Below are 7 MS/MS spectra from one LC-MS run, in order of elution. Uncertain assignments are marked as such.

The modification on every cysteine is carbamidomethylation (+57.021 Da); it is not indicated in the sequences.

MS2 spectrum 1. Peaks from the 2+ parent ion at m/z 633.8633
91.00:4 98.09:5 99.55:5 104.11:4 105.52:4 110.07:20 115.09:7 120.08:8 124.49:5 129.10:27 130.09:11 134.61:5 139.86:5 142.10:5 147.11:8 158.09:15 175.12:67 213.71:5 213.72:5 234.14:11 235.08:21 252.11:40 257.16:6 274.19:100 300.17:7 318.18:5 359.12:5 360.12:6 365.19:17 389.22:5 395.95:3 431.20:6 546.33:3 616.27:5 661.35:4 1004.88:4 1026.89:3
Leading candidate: NHIIKDQLASK, highly likely
Error: +2.3 ppm
Cleavages seen: 6 of 10
Protein: Transforming growth factor-beta-induced protein ig-h3 (TGFBI, Q15582)
Assignments:
- 252.11: b2
- 129.10: y1-H2O
- 235.08: b2-NH3
- 110.07: Imm-H
- 365.19: b3
- 130.09: y1-NH3
- 234.14: y2
- 147.11: y1
- 661.35: y6
- 546.33: y5

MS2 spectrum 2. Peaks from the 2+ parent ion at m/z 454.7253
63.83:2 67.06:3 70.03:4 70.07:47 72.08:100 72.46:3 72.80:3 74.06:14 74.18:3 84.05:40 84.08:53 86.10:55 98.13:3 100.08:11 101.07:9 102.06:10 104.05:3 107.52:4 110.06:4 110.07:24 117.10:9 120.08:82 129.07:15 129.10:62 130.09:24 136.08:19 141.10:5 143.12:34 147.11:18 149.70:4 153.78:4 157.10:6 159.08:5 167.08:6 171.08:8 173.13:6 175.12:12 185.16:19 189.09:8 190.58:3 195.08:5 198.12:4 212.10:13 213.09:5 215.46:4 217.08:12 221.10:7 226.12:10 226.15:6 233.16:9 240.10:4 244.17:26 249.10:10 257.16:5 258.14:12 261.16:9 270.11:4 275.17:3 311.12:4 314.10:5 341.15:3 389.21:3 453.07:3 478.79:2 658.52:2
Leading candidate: unidentified

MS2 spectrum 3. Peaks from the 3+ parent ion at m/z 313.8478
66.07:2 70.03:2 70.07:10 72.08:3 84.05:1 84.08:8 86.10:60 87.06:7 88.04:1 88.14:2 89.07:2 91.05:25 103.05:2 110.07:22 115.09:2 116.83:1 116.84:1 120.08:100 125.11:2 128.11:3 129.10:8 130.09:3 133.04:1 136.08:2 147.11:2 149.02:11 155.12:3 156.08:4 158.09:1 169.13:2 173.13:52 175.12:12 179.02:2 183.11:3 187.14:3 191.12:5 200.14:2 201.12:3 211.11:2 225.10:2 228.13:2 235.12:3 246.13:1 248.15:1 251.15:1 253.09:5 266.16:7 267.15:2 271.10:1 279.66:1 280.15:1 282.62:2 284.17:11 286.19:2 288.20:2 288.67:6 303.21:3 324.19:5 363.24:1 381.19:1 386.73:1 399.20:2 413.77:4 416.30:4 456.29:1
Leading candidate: LSLNLDHK, less likely
Assignments:
- 86.10: Imm-L/I
- 173.13: a2
- 110.07: Imm-H
- 284.17: y2
- 84.08: Imm-K-NH3
- 129.10: y1-H2O
- 87.06: Imm-N
- 266.16: y2-H2O
- 130.09: y1-NH3
- 183.11: b2-H2O
- 201.12: b2
- 147.11: y1
- 399.20: y3
- 267.15: y2-NH3
- 381.19: y3-H2O
- 88.04: Imm-D

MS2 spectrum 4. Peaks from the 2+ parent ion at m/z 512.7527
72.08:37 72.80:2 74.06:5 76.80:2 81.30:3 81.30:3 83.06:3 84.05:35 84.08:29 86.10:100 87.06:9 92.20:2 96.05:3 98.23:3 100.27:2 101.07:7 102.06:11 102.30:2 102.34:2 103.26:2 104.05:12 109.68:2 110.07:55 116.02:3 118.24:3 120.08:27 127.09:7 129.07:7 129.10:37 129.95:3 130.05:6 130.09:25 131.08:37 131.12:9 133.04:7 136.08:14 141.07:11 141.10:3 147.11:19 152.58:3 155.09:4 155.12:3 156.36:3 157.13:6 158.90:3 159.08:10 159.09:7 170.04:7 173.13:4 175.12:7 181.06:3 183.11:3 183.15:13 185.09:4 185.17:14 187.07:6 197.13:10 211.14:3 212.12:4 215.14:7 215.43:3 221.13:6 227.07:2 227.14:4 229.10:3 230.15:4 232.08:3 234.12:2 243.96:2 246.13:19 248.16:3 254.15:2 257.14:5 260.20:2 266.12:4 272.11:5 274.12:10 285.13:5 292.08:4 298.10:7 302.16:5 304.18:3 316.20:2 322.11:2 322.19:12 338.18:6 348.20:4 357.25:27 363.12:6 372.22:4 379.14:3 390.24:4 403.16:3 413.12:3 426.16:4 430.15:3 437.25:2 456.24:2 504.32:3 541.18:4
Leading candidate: SAMCAFPIK, about even
Assignments:
- 86.10: Imm-L/I
- 129.10: y1-H2O
- 131.08: a2
- 84.08: Imm-K-NH3
- 120.08: Imm-F
- 357.25: y3
- 130.09: y1-NH3
- 147.11: y1
- 104.05: Imm-M
- 141.07: b2-H2O
- 159.08: b2
- 133.04: Imm-C(cam)
- 363.12: int. AMC
- 272.11: b3-H2O
- 379.14: int. CAF
- 504.32: y4
- 260.20: y2

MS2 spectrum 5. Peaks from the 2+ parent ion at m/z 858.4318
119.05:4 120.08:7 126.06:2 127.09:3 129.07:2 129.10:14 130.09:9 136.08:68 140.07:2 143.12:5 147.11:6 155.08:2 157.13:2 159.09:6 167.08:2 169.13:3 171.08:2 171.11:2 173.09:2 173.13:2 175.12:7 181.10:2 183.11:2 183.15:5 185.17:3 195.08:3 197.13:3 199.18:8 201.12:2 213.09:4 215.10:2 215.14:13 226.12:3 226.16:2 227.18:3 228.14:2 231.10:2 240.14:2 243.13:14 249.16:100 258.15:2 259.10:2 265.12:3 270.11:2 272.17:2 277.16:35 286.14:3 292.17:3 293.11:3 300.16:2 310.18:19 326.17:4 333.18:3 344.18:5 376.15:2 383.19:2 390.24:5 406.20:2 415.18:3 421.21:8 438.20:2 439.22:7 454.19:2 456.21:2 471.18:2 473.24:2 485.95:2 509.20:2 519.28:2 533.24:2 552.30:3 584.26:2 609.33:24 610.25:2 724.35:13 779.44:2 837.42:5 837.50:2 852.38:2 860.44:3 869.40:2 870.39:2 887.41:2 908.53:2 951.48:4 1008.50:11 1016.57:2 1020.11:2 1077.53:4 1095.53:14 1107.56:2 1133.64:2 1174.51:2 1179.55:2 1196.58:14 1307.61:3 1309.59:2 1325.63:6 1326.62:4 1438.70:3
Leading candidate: no confident match

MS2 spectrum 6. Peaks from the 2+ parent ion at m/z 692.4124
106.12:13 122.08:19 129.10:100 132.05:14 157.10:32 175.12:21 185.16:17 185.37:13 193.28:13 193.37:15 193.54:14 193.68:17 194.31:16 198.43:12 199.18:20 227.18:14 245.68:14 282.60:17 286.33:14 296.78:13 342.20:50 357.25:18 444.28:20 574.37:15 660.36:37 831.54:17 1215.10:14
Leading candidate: no peptide assigned

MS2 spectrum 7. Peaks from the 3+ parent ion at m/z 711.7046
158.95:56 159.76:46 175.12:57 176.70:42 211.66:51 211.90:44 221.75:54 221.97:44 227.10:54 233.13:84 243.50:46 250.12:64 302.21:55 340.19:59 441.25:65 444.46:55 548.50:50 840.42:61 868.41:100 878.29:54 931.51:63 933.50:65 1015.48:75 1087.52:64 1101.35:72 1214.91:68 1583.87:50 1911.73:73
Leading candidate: not identified

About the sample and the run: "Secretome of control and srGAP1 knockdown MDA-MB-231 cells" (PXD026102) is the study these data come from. Biological source: Homo sapiens. The sample: strain: MDA-MB-231; material: conditioned medium (secretome); health: breast cancer; time: 48 h conditioning. Digestion: trypsin. These spectra were measured on Q Exactive HF.